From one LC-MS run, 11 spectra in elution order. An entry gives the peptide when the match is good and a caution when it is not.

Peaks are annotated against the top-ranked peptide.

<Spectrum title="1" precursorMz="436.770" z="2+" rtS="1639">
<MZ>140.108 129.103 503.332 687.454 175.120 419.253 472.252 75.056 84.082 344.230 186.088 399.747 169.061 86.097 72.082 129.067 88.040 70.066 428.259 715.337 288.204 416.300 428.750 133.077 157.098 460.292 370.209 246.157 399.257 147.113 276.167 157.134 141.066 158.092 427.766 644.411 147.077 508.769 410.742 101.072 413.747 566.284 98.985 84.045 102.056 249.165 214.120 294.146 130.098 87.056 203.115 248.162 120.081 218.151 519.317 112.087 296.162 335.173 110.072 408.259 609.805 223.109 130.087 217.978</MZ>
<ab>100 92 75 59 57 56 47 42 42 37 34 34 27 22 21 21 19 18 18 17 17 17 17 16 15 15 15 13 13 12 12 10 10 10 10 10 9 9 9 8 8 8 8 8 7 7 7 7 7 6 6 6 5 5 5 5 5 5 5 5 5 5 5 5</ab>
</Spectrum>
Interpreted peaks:
- y1, 175.120
- y2, 288.204
- y3, 416.300
- y4, 503.332
- y5, 687.454
- y5²⁺, 344.230
- y6²⁺, 408.259
- b2, 186.088
- b3, 370.209
- y6-H2O²⁺, 399.257
- y6-NH3²⁺, 399.747
- b2-NH3, 169.061
- a2, 158.092
- parent-H2O²⁺, 427.766
- parent-NH3²⁺, 428.259
- imm. Q-NH3, 84.045
- imm. K-NH3, 84.082
- imm. L/I, 86.097
- imm. Q, 101.072
- imm. R-NH3, 112.087
Suggested sequence: GQK[+56.0262]SKLR
Match probability: 90%
PTMs: propionylation on K3
Bond coverage: 6 of 6
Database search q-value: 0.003

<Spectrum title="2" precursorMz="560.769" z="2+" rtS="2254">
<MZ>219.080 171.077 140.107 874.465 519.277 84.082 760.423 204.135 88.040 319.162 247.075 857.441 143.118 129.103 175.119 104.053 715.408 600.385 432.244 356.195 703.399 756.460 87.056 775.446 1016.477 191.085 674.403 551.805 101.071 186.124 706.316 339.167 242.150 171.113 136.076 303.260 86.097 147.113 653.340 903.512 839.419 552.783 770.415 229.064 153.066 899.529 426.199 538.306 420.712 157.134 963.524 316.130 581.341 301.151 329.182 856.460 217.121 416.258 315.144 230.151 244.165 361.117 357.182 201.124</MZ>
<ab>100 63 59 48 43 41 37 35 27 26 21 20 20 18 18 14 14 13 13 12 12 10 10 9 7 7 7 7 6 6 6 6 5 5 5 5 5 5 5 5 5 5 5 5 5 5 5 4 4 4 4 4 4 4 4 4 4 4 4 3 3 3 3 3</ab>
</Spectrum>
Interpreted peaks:
- y1, 147.113
- y2, 204.135
- y3, 319.162
- y4, 432.244
- y5, 519.277
- y6, 703.399
- y7, 760.423
- y8, 874.465
- b2, 247.075
- b3, 361.117
- y1-H2O, 129.103
- y2-H2O, 186.124
- y3-H2O, 301.151
- y8-H2O, 856.460
- y8-NH3, 857.441
- b2-H2O, 229.064
- a1, 88.040
- a2, 219.080
- internal SL, 201.124
- internal GK[+56.0262], 242.150
- internal GK[+56.0262]S, 329.182
- internal NGK[+56.0262], 356.195
- imm. K-NH3, 84.082
- imm. L/I, 86.097
- imm. N, 87.056
- imm. M, 104.053
Suggested sequence: DMNGK[+56.0262]SLDGK
Match probability: 90%
PTMs: propionylation on K5
Bond coverage: 8 of 9
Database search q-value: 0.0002

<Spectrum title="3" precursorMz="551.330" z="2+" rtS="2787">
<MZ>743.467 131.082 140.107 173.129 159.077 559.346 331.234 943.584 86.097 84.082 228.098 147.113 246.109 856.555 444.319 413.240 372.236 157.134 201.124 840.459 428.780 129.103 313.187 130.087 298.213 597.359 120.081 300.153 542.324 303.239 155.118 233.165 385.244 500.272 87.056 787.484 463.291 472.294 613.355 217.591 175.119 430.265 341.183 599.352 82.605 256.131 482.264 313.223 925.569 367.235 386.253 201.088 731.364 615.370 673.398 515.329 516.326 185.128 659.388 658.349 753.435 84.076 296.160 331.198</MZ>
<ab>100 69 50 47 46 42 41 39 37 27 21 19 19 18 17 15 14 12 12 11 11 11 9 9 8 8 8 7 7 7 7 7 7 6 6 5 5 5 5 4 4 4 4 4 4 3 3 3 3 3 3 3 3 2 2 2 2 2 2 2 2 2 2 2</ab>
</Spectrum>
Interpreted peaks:
- y1, 147.113
- y2, 331.234
- y3, 444.319
- y4, 559.346
- y5, 743.467
- y5²⁺, 372.236
- y6, 856.555
- y6²⁺, 428.780
- y7, 943.584
- y7²⁺, 472.294
- b2, 159.077
- b3, 246.109
- y1-H2O, 129.103
- y1-NH3, 130.087
- y2-H2O, 313.223
- y7-H2O, 925.569
- y7-H2O²⁺, 463.291
- b3-H2O, 228.098
- b4-H2O, 341.183
- a2, 131.082
- parent-H2O²⁺, 542.324
- internal SI-CO, 173.129
- internal SI, 201.124
- internal IK[+56.0262], 298.213
- internal SIK[+56.0262]-H2O, 367.235
- internal SIK[+56.0262], 385.244
- internal IK[+56.0262]D, 413.240
- internal SIK[+56.0262]D, 500.272
- internal K[+56.0262]DIK[+56.0262], 597.359
- imm. K-NH3, 84.082
- imm. L/I, 86.097
Suggested sequence: SASIK[+56.0262]DIK[+56.0262]K
Match probability: 90%
PTMs: propionylation on K5 and propionylation on K8
Bond coverage: 7 of 8
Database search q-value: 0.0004

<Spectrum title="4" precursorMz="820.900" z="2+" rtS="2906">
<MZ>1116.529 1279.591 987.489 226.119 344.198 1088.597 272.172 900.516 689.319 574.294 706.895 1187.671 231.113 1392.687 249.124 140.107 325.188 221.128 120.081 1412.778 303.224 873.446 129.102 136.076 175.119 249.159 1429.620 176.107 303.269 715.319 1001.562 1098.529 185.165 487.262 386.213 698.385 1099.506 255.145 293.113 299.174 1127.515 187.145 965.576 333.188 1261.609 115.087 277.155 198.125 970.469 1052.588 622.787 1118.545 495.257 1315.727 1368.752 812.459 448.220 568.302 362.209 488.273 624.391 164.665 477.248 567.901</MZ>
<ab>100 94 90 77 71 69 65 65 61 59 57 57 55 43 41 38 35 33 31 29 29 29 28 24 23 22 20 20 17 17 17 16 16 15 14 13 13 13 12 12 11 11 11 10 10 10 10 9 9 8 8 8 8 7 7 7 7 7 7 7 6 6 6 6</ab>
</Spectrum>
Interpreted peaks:
- y1, 175.119
- y2, 272.172
- y3, 386.213
- y4, 487.262
- y5, 574.294
- y6, 689.319
- y7, 873.446
- y8, 987.489
- y9, 1116.529
- y10, 1279.591
- y11, 1392.687
- b2, 249.124
- b3, 362.209
- y2-NH3, 255.145
- y8-NH3, 970.469
- y9-H2O, 1098.529
- y9-NH3, 1099.506
- b2-H2O, 231.113
- b3-H2O, 344.198
- a2, 221.128
- internal LY-CO, 249.159
- internal LY, 277.155
- internal YE, 293.113
- internal NK[+56.0262], 299.174
- imm. F, 120.081
- imm. Y, 136.076
Suggested sequence: FTLYENK[+56.0262]DSTNPR
Match probability: 90%
PTMs: propionylation on K7
Bond coverage: 11 of 12
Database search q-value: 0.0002

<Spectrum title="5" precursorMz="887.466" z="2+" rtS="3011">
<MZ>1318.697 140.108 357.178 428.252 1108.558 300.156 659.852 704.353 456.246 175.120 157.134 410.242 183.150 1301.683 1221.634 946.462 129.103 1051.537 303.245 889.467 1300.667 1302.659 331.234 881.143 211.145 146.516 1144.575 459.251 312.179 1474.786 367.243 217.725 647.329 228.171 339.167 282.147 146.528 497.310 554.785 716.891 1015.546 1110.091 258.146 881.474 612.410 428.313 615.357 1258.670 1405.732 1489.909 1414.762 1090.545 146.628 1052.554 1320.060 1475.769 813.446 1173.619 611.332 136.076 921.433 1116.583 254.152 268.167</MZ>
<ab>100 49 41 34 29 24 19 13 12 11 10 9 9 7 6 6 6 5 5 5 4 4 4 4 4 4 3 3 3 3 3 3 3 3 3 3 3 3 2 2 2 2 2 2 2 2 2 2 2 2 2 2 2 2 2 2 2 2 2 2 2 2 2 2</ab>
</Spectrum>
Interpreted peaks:
- y1, 175.120
- y2, 312.179
- y3, 459.251
- y5, 647.329
- y6, 704.353
- y8, 1051.537
- y9, 1108.558
- y9²⁺, 554.785
- y10, 1221.634
- y11, 1318.697
- y11²⁺, 659.852
- y13, 1474.786
- b2, 300.156
- b3, 357.178
- b4, 456.246
- y9-H2O, 1090.545
- b2-H2O, 282.147
- b3-H2O, 339.167
- a1, 157.134
- a4, 428.252
- internal PI-CO, 183.150
- internal PI, 211.145
- internal GVP, 254.152
- internal PIG, 268.167
- internal PIGYK[+56.0262], 615.357
- imm. Y, 136.076
Suggested sequence: K[+56.0262]DGVPIGYK[+56.0262]GSTFHR
Match probability: 90%
PTMs: propionylation on K1 and propionylation on K9
Bond coverage: 11 of 14
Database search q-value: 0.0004

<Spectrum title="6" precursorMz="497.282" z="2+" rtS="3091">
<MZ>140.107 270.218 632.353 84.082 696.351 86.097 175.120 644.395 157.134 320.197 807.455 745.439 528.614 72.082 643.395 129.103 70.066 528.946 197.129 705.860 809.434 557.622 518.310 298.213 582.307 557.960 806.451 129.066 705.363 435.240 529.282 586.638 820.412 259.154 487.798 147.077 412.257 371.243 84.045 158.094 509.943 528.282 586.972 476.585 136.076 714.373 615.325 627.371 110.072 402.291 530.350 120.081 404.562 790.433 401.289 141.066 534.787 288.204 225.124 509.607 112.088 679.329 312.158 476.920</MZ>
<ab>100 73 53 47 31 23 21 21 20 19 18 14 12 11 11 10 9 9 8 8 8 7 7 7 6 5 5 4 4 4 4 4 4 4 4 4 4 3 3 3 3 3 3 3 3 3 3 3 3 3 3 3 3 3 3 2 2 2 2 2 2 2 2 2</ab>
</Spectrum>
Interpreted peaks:
- y1, 175.120
- y3, 435.240
- y4, 582.307
- y5, 696.351
- y6, 809.434
- b2, 298.213
- b3, 412.257
- y1-NH3, 158.094
- y3-CH4SO, 371.243
- y4-CH4SO, 518.310
- y5-CH4SO, 632.353
- y5-NH3, 679.329
- y6-CH4SO, 745.439
- a1, 157.134
- a2, 270.218
- imm. L/I, 86.097
- imm. R-NH3, 112.088
- imm. F, 120.081
Suggested sequence: K[+56.0262]INFLM[+15.9949]R
Match probability: 90%
PTMs: propionylation on K1 and oxidation on M6
Bond coverage: 5 of 6
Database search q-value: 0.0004

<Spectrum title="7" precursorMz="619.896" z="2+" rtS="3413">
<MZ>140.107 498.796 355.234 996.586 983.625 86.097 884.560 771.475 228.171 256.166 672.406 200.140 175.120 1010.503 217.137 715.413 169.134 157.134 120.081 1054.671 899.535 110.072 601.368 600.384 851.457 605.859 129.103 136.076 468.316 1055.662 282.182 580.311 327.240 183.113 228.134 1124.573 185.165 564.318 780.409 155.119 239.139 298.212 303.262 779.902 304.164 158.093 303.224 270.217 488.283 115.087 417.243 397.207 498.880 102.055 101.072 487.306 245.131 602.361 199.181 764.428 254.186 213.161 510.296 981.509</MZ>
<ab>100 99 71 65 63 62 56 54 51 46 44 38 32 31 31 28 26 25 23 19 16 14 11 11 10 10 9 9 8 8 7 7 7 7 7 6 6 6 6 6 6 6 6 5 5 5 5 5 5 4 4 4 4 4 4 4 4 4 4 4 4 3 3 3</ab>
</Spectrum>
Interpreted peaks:
- y1, 175.120
- y2, 304.164
- y3, 488.283
- y4, 601.368
- y5, 672.406
- y6, 771.475
- y7, 884.560
- y8, 983.625
- y9, 1054.671
- b2, 256.166
- b3, 355.234
- b4, 468.316
- y1-NH3, 158.093
- b2-NH3, 239.139
- a1, 157.134
- a2, 228.171
- a3, 327.240
- internal VL-CO, 185.165
- internal VL, 213.161
- internal LK[+56.0262]-CO, 270.217
- internal LK[+56.0262], 298.212
- imm. L/I, 86.097
- imm. E, 102.055
Suggested sequence: K[+56.0262]AVLVALK[+56.0262]ER
Match probability: 90%
PTMs: propionylation on K1 and propionylation on K8
Bond coverage: 9 of 9
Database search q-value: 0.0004

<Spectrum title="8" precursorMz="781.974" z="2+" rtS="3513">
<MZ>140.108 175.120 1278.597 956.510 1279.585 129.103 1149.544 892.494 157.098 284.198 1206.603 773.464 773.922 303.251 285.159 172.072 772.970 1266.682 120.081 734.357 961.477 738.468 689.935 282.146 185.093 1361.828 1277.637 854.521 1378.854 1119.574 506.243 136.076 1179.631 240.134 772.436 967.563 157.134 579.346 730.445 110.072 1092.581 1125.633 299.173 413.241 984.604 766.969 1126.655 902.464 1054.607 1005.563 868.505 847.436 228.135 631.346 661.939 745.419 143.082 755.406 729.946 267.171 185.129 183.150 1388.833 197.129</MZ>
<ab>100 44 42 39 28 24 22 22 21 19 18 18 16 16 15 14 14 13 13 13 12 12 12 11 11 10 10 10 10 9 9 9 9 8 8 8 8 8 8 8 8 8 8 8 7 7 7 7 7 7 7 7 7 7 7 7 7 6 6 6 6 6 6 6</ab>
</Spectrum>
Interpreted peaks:
- y1, 175.120
- y6, 772.436
- y8, 984.604
- y11, 1378.854
- y11²⁺, 689.935
- y12²⁺, 738.468
- b2, 185.093
- b3, 282.146
- b5, 579.346
- b12, 1388.833
- y6-NH3, 755.406
- y7-NH3, 868.505
- y8-NH3, 967.563
- y11-NH3, 1361.828
- y12-NH3²⁺, 729.946
- a2, 157.098
- parent-H2O²⁺, 772.970
- parent-NH3²⁺, 773.464
- internal VLA, 284.198
- internal VLAE, 413.241
- y12-NH3²⁺+i, 730.445
Suggested sequence: SPPLK[+56.0262]VLAEQLRR
Match probability: 90%
PTMs: propionylation on K5
Bond coverage: 6 of 12
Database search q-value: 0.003

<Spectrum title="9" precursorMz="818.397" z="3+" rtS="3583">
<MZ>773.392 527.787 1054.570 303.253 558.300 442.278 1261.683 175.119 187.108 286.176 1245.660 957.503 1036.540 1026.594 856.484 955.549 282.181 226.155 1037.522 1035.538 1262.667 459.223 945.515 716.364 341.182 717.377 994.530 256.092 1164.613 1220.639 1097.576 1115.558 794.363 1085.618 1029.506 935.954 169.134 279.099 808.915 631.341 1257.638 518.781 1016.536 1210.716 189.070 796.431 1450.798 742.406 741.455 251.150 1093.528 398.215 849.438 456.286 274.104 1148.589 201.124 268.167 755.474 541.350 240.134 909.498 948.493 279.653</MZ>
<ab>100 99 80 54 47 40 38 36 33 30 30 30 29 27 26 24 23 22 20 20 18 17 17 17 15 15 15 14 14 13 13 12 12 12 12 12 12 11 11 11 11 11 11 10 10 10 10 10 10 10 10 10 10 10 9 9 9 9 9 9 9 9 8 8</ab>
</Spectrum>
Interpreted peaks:
- y1, 175.119
- y6, 558.300
- y6²⁺, 279.653
- y8, 716.364
- y9, 773.392
- y10, 957.503
- y11, 1054.570
- y11²⁺, 527.787
- b2, 189.070
- y11-H2O²⁺, 518.781
- internal PVFD, 459.223
Suggested sequence: GMYDGPVFDLTTTPK[+56.0262]GGTPAGSAR via the M+1 peak
Match probability: 40%
Competing matches: something unlisted (60%)

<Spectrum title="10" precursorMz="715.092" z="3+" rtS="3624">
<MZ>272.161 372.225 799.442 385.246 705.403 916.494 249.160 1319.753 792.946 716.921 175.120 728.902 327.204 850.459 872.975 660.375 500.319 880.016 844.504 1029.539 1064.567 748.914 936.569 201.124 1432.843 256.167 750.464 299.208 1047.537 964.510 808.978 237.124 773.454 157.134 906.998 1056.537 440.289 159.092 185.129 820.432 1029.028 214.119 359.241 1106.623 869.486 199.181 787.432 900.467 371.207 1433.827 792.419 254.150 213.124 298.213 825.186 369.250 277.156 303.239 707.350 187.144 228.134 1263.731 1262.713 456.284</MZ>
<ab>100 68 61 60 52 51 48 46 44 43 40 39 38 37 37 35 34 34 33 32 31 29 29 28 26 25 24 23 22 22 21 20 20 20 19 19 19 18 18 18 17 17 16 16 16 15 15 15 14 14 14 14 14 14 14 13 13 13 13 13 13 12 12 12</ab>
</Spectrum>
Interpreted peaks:
- y4, 372.225
- y5, 500.319
- y7, 750.464
- y10, 1106.623
- y12, 1262.713
- y13, 1319.753
- y13²⁺, 660.375
- y14, 1432.843
- y14²⁺, 716.921
- y15²⁺, 773.454
- y16²⁺, 808.978
- y17²⁺, 844.504
- y18²⁺, 880.016
- y19²⁺, 936.569
- b2, 272.161
- b3, 385.246
- b4, 456.284
- y2-NH3, 201.124
- b2-H2O, 254.150
- internal AAA, 214.119
- internal LGG, 228.134
- internal LAA, 256.167
- internal AIL, 298.213
- internal LAAA, 327.204
- internal K[+56.0262]LA, 369.250
- internal K[+56.0262]LAA, 440.289
Suggested sequence: SK[+56.0262]LAAAILGGVDQIHIKPGAK
Match probability: 90%
PTMs: propionylation on K2
Bond coverage: 12 of 20
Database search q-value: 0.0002

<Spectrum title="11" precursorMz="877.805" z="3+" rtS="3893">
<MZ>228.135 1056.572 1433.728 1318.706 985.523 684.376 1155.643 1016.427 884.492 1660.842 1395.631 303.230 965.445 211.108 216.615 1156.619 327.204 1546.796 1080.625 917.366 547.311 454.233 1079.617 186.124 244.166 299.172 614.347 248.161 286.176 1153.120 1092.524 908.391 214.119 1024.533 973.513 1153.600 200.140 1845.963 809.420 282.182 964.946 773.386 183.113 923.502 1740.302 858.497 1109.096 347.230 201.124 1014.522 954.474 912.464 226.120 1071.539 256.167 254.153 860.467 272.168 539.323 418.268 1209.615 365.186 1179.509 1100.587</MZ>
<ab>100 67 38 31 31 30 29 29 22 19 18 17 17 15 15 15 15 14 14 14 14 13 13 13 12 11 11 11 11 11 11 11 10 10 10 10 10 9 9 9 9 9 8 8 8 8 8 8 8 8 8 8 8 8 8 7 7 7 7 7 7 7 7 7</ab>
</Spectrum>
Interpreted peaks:
- y2, 248.161
- y3, 347.230
- y4, 418.268
- y5, 547.311
- y6, 684.376
- y8, 884.492
- y9, 985.523
- y10, 1056.572
- y11, 1155.643
- y12, 1318.706
- y13, 1433.728
- y14, 1546.796
- y15, 1660.842
- y17²⁺, 973.513
- y20²⁺, 1109.096
- b2, 228.135
- b3, 327.204
- y4-NH3²⁺, 201.124
- y20-NH3²⁺, 1100.587
- b2-NH3, 211.108
- b5-NH3, 454.233
- a2, 200.140
- internal NV-CO, 186.124
- internal NV, 214.119
- internal TK[+56.0262], 286.176
- internal K[+56.0262]N, 299.172
Suggested sequence: INVSGLTTK[+56.0262]NLDYVATSIHEAVTK via the M+1 peak
Match probability: 80%
Competing matches: INVSGLTTK[+56.0262]N[+0.9840]LDYVATSIHEAVTK (10%)

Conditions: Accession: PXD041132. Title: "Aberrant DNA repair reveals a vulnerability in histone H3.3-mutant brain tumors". This sample is of Homo sapiens origin. Conditions of this sample: strain: U2OS; material: cells (histone gel bands from total extract). Digestion enzyme: trypsin. For these measurements the instrument was Q Exactive HF and fragmentation was done by HCD.